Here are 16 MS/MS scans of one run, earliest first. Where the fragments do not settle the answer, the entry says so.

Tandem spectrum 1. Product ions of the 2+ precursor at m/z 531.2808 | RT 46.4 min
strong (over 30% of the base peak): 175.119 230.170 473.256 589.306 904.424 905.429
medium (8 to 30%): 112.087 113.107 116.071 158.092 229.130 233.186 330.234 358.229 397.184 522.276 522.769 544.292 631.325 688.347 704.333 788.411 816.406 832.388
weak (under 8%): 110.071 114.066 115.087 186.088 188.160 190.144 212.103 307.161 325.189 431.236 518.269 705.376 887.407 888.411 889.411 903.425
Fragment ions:
mz,ion
175.119,y1+ +R
431.236,y4+ +GQA
518.269,y5+ +S
589.306,y6+ +A
704.333,y7+ +D
358.229,b1+ +(tmt)-Q
473.256,b2+ +D
544.292,b3+ +A
631.325,b4+ +S
688.347,b5+ +G
816.406,b6+ +Q
158.092,y1-NH3+
229.130,y2-NH3+
330.234,a1+
788.411,a6+
522.276,precursor-H2O++
522.769,precursor-NH3++
186.088,int GQ
112.087,imm R-NH3
230.170,intact tag
Sequence: (tmt)-QDASGQAR [0.99]
Modified residues: a TMT 6/10/11-plex tag on the N-terminus

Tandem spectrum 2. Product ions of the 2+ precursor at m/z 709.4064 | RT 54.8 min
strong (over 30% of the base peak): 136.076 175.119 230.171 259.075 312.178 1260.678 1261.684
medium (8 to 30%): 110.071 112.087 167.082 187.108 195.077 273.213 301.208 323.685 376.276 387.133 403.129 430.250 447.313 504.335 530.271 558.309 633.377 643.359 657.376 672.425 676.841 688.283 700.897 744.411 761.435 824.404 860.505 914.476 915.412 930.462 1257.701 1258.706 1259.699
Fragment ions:
mz,ion
376.276,y1+ +K(tmt)
447.313,y2+ +A
504.335,y3+ +G
633.377,y4+ +E
761.435,y5+ +Q
860.505,y6+ +V
301.208,b1+ +(tmt)-A
430.250,b2+ +Q(deam)
558.309,b3+ +Q
657.376,b4+ +V
914.476,b6+ +QE
744.411,y5-NH3+
273.213,a1+
700.897,precursor-NH3++
230.171,intact tag
Sequence: (tmt)-AQ(deam)QVQEGAK(tmt) [0.98]
Modified residues: a TMT 6/10/11-plex tag on the N-terminus, deamidation on Q2 and a TMT 6/10/11-plex tag on K9

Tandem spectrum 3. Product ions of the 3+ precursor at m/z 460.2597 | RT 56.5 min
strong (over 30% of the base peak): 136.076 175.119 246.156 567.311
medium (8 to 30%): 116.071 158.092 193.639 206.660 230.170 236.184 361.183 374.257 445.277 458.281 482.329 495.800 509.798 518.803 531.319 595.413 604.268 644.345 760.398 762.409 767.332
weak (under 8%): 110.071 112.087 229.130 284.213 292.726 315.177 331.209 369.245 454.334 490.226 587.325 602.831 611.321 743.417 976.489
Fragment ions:
mz,ion
175.119,y1+ +R
246.156,y2+ +A
361.183,y3+ +N(deam)
490.226,y4+ +E
604.268,y5+ +N
767.332,y6+ +Y
193.639,b1++ +(tmt)-R
445.277,b5++
509.798,b6++ +E
567.311,b7++ +N(deam)
602.831,b8++ +A
158.092,y1-NH3+
229.130,y2-NH3+
482.329,b2-NH3+
595.413,b3-NH3+
112.087,imm R-NH3
136.076,imm Y
230.170,intact tag
Sequence: (tmt)-RIIYNEN(deam)AR [0.99]
Modified residues: a TMT 6/10/11-plex tag on the N-terminus and deamidation on N7

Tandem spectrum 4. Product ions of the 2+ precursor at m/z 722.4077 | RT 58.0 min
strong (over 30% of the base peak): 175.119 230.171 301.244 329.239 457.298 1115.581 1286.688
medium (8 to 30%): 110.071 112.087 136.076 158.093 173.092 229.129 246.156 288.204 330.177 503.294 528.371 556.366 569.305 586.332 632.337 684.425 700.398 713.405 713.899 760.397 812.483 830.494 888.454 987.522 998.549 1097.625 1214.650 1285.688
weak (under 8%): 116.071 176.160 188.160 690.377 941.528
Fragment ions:
mz,ion
175.119,y1+ +R
246.156,y2+ +A
503.294,y5+ +GVT
632.337,y6+ +Q(deam)
760.397,y7+ +Q
888.454,y8+ +Q
987.522,y9+ +V
1115.581,y10+ +Q
329.239,b1+ +(tmt)-V
457.298,b2+ +Q
556.366,b3+ +V
684.425,b4+ +Q
812.483,b5+ +Q
941.528,b6+ +Q(deam)
998.549,b7+ +G
1097.625,b8+ +V
158.093,y1-NH3+
229.129,y2-NH3+
330.177,y3-NH3+
301.244,a1+
528.371,a3+
713.405,precursor-H2O++
713.899,precursor-NH3++
173.092,int TA
112.087,imm R-NH3
230.171,intact tag
Sequence: (tmt)-VQVQQQ(deam)GVTAR [0.99]
Modified residues: a TMT 6/10/11-plex tag on the N-terminus and deamidation on Q6

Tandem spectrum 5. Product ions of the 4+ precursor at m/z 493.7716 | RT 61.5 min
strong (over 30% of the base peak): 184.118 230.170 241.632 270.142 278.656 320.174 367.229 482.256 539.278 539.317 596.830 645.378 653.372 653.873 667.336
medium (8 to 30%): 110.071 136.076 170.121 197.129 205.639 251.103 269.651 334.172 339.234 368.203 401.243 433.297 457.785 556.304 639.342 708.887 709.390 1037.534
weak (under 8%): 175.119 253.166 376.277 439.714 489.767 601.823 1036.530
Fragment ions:
mz,ion
376.277,y1+ +K(tmt)
433.297,y2+ +G
645.378,y4+ +PD
401.243,y5++ +R
457.785,y6++ +L
539.317,y7++ +Y
596.830,y8++ +D
653.372,y9++ +L
367.229,b1+ +(tmt)-H
184.118,b1++
482.256,b2+ +N(deam)
241.632,b2++
539.278,b3+ +G
270.142,b3++
667.336,b4+ +Q
334.172,b4++
708.887,y10-NH3++
439.714,b6-NH3++
339.234,a1+
639.342,a4+
110.071,imm H
136.076,imm Y
230.170,intact tag
653.873,y9++ isotope
709.390,y10-NH3++ isotope
Sequence: (tmt)-HN(deam)GQLDYLRPDGK(tmt) [0.98]
Modified residues: a TMT 6/10/11-plex tag on the N-terminus, deamidation on N2 and a TMT 6/10/11-plex tag on K13

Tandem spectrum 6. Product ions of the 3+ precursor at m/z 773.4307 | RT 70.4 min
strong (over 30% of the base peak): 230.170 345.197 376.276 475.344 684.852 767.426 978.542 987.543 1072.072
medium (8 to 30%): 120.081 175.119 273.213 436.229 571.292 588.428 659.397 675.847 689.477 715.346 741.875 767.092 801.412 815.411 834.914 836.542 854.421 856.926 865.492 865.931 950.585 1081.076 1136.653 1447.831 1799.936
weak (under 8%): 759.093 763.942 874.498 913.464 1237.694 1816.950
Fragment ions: none made
Sequence: unknown

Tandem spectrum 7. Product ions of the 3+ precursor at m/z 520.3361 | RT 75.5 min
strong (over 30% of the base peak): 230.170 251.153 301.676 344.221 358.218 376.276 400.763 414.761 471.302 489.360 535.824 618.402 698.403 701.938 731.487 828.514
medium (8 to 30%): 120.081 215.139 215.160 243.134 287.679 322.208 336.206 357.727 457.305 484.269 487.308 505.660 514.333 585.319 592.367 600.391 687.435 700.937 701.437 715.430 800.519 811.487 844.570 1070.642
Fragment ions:
mz,ion
376.276,y1+ +K(tmt)
287.679,b3++ +(tmt)-KSE
687.435,b4+ +L
344.221,b4++
800.519,b5+ +I
400.763,b5++
592.367,b9++
487.308,y2-NH3+
600.391,y3-NH3+
514.333,precursor-H2O+++
230.170,intact tag
Sequence: (tmt)-KSELIAAIQK(tmt) [0.40]; or K(tmt)SELIAAIQK(tmt) [0.15]; or anything else [0.45]
The peaks do not settle the modification site.

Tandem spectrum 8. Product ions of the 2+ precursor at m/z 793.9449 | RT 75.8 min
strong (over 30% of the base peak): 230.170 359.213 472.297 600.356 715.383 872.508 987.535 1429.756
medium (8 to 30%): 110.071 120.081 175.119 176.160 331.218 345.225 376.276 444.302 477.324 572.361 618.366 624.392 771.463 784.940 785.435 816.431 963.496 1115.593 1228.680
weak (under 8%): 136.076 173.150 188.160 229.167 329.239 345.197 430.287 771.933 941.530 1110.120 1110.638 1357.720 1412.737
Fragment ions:
mz,ion
376.276,y1+ +K(tmt)
477.324,y2+ +T
624.392,y3+ +F
771.463,y4+ +F
872.508,y5+ +T
987.535,y6+ +N(deam)
1115.593,y7+ +Q
1228.680,y8+ +L
359.213,b1+ +(tmt)-E
472.297,b2+ +L
600.356,b3+ +Q
715.383,b4+ +N(deam)
816.431,b5+ +T
963.496,b6+ +F
331.218,a1+
444.302,a2+
572.361,a3+
784.940,precursor-H2O++
785.435,precursor-NH3++
120.081,imm F
230.170,intact tag
Sequence: (tmt)-ELQN(deam)TFFTK(tmt) [0.99]
Modified residues: a TMT 6/10/11-plex tag on the N-terminus, deamidation on N4 and a TMT 6/10/11-plex tag on K9

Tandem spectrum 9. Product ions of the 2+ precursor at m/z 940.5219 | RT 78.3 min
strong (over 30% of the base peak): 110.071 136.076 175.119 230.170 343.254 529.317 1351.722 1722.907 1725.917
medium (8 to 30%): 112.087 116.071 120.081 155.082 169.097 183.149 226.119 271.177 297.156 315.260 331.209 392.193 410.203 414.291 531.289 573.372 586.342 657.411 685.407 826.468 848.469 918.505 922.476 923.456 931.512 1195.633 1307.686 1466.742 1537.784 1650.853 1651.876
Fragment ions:
mz,ion
175.119,y1+ +R
573.372,y5+
931.512,y8+ +QTE
1195.633,y10+ +YT
1351.722,y12+ +GV
1466.742,y13+ +D
1537.784,y14+ +A
343.254,b1+ +(tmt)-L
414.291,b2+ +A
529.317,b3+ +D
586.342,b4+ +G
685.407,b5+ +V
848.469,b6+ +Y
271.177,y2-NH3+
315.260,a1+
657.411,a5+
112.087,imm R-NH3
136.076,imm Y
230.170,intact tag
Sequence: (tmt)-LADGVYTQTEATLLR [0.99]
Modified residues: a TMT 6/10/11-plex tag on the N-terminus

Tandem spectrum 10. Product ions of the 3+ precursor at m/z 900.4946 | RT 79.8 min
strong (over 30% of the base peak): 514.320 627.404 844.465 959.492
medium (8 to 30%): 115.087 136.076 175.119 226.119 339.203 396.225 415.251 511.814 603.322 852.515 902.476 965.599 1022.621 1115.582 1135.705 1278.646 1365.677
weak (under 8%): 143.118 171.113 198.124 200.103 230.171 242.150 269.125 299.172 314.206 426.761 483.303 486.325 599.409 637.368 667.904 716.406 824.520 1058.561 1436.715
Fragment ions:
mz,ion
175.119,y1+ +R
603.322,y5+
716.406,y6+ +I
844.465,y8+ +GA
959.492,y9+ +N(deam)
1058.561,y10+ +V
1115.582,y11+ +G
1278.646,y12+ +Y
1365.677,y13+ +S
1436.715,y14+ +A
415.251,b2+ +(tmt)-GQ
514.320,b3+ +V
627.404,b4+ +L
852.515,b6+ +PQ
965.599,b7+ +L
1022.621,b8+ +G
1135.705,b9+ +L
486.325,a3+
599.409,a4+
824.520,a6+
143.118,int LG-CO
171.113,int LG
198.124,int PQ-CO
200.103,int QA
226.119,int PQ
242.150,int QL
299.172,int QLG
339.203,int LPQ
396.225,int PQLG
637.368,int PQLGLQ
136.076,imm Y
230.171,intact tag
Sequence: (tmt)-GQVLPQLGLQASYGVN(deam)GAINSNLR [0.99]
Modified residues: a TMT 6/10/11-plex tag on the N-terminus and deamidation on N16

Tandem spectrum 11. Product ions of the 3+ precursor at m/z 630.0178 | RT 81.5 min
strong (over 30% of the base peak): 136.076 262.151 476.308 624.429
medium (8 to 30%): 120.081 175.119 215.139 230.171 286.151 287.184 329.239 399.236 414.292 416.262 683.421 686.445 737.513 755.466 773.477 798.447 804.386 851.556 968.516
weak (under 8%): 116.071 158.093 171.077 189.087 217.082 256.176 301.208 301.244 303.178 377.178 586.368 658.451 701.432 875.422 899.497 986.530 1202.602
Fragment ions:
mz,ion
175.119,y1+ +R
303.178,y2+ +Q
416.262,y3+ +L
701.432,y6+ +ATL
798.447,y7+ +D(-h2o)
899.497,y8+ +T
986.530,y9+ +S
1202.602,y11+ +SE
329.239,b1+ +(tmt)-V
476.308,b2+ +F
686.445,b4+ +PL
773.477,b5+ +S
158.093,y1-NH3+
286.151,y2-NH3+
399.236,y3-NH3+
683.421,y6-H2O+
968.516,y9-H2O+
755.466,b5-H2O+
301.244,a1+
658.451,a4+
171.077,int ST-H2O
189.087,int ST
215.139,int TL
217.082,int SE
120.081,imm F
230.171,intact tag
Sequence: (tmt)-VFPLSESTD(-h2o)ATLLQR [0.40]; or (tmt)-VFPLSESTDAT(-h2o)LLQR [0.40]; or (tmt)-VFPLSEST(-h2o)DATLLQR [0.05]; or anything else [0.15]
The peaks do not settle the modification site.

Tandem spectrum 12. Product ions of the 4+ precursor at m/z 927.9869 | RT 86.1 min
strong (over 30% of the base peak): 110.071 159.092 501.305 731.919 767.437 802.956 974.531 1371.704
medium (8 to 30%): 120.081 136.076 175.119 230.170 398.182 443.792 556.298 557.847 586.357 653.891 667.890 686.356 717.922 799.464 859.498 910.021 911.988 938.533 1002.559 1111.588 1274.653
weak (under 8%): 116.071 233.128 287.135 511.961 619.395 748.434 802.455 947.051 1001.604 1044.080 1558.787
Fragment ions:
mz,ion
175.119,y1+ +R
619.395,y5+
748.434,y6+ +E
974.531,y8+ +PE
1111.588,y9+ +H
556.298,y9++
1274.653,y10+ +Y
1371.704,y11+ +P
686.356,y11++
443.792,b4++
1001.604,b5+ +D
501.305,b5++
557.847,b6++ +I
586.357,b7++ +G
667.890,b8++ +Y
731.919,b9++ +Q
767.437,b10++ +A
802.956,b11++ +A
859.498,b12++ +L
910.021,b13++ +T
938.533,b14++ +G
1002.559,b15++ +Q
287.135,int TGQ
398.182,int PYH
110.071,imm H
120.081,imm F
136.076,imm Y
159.092,imm W
230.170,intact tag
Sequence: (tmt)-IAK(tmt)DDIGYQAALTGQM(ox)WPYHPEEFLALR via the M+1 peak [0.50]; or (tmt)-IAK(tmt)DDIGYQAALTGQMW(ox)PYHPEEFLALR via the M+1 peak [0.50]
The peaks do not settle the modification site.

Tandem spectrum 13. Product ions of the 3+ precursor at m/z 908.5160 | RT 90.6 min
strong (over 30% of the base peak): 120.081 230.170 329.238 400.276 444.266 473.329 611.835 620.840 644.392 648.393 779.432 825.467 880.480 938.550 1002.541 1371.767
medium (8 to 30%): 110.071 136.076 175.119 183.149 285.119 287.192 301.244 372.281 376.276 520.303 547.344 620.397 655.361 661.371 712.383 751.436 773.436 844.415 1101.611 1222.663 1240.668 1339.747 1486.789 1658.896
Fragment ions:
mz,ion
376.276,y1+ +K(tmt)
473.329,y2+ +P
644.392,y4+ +GN
773.436,y5+ +E
1002.541,y7+ +TQ
1101.611,y8+ +V
329.238,b1+ +(tmt)-V
655.361,b4+ +PNN(deam)
712.383,b5+ +G
825.467,b6+ +I
938.550,b7+ +I
1240.668,b10+ +TNS
1339.747,b11+ +V
1222.663,b10-H2O+
301.244,a1+
230.170,intact tag
Sequence: (tmt)-VPNN(deam)GIITNSVVALVTQEGNPK(tmt) [0.85]; or (tmt)-VPN(deam)NGIITNSVVALVTQEGNPK(tmt) [0.10]
The peaks do not settle the modification site.
Modified residues: a TMT 6/10/11-plex tag on the N-terminus, deamidation on N4 and a TMT 6/10/11-plex tag on K22

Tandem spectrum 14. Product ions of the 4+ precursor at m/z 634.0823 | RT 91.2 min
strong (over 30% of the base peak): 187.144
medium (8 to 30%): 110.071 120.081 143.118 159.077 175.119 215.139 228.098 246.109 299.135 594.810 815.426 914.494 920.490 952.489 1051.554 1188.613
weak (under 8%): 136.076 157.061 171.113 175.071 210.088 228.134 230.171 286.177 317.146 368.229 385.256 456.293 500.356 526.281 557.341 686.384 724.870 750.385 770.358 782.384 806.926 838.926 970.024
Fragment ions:
mz,ion
175.119,y1+ +R
385.256,y3+ +PL
456.293,y4+ +A
557.341,y5+ +T
686.384,y6+ +E
815.426,y7+ +E
914.494,y8+ +V
1051.554,y9+ +H
526.281,y9++
1188.613,y10+ +H
594.810,y10++
724.870,y12++ +M(ox)I
782.384,y13++ +D
838.926,y14++ +L
952.489,y17++ +GGI
215.139,b2+ +TL
286.177,b3+ +A
368.229,y3-NH3+
750.385,y13-CH4SO++
806.926,y14-CH4SO++
920.490,y17-CH4SO++
187.144,a2+
143.118,int AV-CO
157.061,int SS-H2O
159.077,int AS
171.113,int AV
175.071,int SS
228.098,int ASS-H2O
228.134,int AVG
246.109,int ASS
317.146,int ASSA
110.071,imm H
Sequence: TLASSAVGGILDM(ox)IHHVEETAPLR [0.98]
Modified residues: oxidation on M13

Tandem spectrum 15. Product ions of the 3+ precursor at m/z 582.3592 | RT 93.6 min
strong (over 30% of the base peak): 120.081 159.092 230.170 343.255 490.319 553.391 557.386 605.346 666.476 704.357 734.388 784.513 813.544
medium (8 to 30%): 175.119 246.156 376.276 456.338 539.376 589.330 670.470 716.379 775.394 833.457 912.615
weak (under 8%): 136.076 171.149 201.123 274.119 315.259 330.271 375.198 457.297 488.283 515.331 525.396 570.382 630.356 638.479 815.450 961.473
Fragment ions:
mz,ion
376.276,y1+ +K(tmt)
490.319,y2+ +N
605.346,y3+ +N(deam)
734.388,y4+ +E
833.457,y5+ +V
343.255,b1+ +(tmt)-L
553.391,b3+ +PI
666.476,b4+ +L
813.544,b5+ +F
912.615,b6+ +V
716.379,y4-H2O+
815.450,y5-H2O+
315.259,a1+
525.396,a3+
638.479,a4+
120.081,imm F
230.170,intact tag
Sequence: (tmt)-LPILFVVEN(deam)NK(tmt) [0.95]
Modified residues: a TMT 6/10/11-plex tag on the N-terminus, deamidation on N9 and a TMT 6/10/11-plex tag on K11

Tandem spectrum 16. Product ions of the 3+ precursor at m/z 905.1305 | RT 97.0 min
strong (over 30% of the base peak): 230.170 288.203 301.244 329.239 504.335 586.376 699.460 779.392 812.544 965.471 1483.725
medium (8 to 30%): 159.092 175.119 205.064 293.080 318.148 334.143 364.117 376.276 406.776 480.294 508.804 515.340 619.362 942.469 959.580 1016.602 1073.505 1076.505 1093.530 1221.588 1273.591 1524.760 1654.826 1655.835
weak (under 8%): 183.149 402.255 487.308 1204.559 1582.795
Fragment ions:
mz,ion
376.276,y1+ +K(tmt)
504.335,y2+ +Q
619.362,y3+ +D
779.392,y4+ +C(cam)
965.471,y5+ +W
1093.530,y6+ +Q
1221.588,y7+ +Q
402.255,b2+ +(tmt)-AT
515.340,b3+ +L
586.376,b4+ +A
699.460,b5+ +L
812.544,b6+ +L
959.580,b7+ +M(ox)
1016.602,b8+ +G
487.308,y2-NH3+
1076.505,y6-NH3+
1204.559,y7-NH3+
205.064,int M(ox)G
293.080,int M(diox)E
318.148,int LM(ox)G
334.143,int GLM(diox)
364.117,int M(diox)EA
159.092,imm W
230.170,intact tag
Sequence: (tmt)-ATLALLM(ox)GLM(diox)EAQQWC(cam)DQK(tmt) [0.85]; or anything else [0.15]
Modified residues: a TMT 6/10/11-plex tag on the N-terminus, oxidation on M7, dioxidation on M10, carbamidomethylation on C16 and a TMT 6/10/11-plex tag on K19

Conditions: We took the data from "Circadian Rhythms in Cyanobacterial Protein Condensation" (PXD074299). Sample source (organism): Synechococcus elongatus PCC 7942 = FACHB-805. The sample: strain: PCC 7942; time: dawn; extract: soluble supernatant fraction. Protein digestion was performed with trypsin. MS/MS on Orbitrap Fusion Lumos, fragmentation by HCD.